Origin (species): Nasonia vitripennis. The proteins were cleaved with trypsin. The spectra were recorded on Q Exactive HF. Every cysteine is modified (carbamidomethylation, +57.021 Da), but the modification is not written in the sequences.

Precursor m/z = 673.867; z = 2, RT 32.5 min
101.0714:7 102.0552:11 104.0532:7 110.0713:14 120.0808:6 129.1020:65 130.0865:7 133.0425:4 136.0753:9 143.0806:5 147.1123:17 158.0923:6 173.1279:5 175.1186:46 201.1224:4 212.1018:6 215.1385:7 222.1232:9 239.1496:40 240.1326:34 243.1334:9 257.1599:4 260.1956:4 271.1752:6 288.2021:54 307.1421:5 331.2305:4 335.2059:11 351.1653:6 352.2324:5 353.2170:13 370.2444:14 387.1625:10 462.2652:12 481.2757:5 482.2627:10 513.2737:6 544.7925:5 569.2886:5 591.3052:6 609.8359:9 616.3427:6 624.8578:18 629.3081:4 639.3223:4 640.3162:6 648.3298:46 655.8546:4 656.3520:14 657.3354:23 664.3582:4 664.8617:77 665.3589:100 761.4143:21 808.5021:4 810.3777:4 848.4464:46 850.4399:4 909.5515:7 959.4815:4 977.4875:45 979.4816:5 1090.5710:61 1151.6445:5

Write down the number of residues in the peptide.
A total of 12 residues.

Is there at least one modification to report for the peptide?
No.

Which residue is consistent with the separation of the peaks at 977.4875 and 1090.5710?
The residue matching the gap of 113.0835 is leucine or isoleucine (L/I), residue mass 113.0841.

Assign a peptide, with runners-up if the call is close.
  QKLESLGESSLR - high, 99%

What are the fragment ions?
- y1, 175.12
- y2, 288.20
- y4, 462.27
- y5, 591.31
- y6, 648.33
- y7, 761.41
- y8, 848.45
- y9, 977.49
- y10, 1090.57
- y11++, 609.84
- b2, 257.16
- b3, 370.24
- y1-NH3, 158.09
- y2-NH3, 271.18
- y9-H2O, 959.48
- b2-H2O, 239.15
- b2-NH3, 240.13
- b3-H2O, 352.23
- b3-NH3, 353.22
- b4-H2O, 481.28
- b4-NH3, 482.26
- b5-NH3, 569.29
- a1, 101.07
- precursor-H2O++, 664.86
- precursor-NH3++, 665.36
- internal-SL-CO, 173.13
- internal-SL, 201.12
- internal-LE-CO, 215.14
- internal-LE, 243.13
- immonium E, 102.06